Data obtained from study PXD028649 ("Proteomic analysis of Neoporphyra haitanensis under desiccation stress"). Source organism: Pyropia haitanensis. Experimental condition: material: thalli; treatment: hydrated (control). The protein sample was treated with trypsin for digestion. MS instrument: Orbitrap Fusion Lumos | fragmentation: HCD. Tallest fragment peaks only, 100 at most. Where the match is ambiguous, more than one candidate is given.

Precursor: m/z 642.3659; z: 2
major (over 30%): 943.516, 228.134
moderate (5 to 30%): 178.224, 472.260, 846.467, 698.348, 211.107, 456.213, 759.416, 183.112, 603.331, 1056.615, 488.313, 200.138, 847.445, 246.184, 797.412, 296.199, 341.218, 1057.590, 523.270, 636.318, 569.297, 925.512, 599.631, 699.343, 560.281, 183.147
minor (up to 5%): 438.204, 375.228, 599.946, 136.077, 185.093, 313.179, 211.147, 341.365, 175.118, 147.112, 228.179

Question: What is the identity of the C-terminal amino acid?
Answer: K, that is, lysine.

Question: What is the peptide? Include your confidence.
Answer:
- LNLPSGVDIEVK, probability 0.99

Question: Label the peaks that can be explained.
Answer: 147.11 y1 | 246.18 y2 | 375.23 y3 | 488.31 y4 | 603.33 y5 | 759.42 y7 | 846.47 y8 | 943.52 y9 | 472.26 y9++ | 228.13 b2 | 341.22 b3 | 925.51 y9-H2O | 211.11 b2-NH3 | 200.14 a2 | 185.09 internal PS | 211.15 internal LP | 456.21 internal PSGVD | 569.30 internal PSGVDI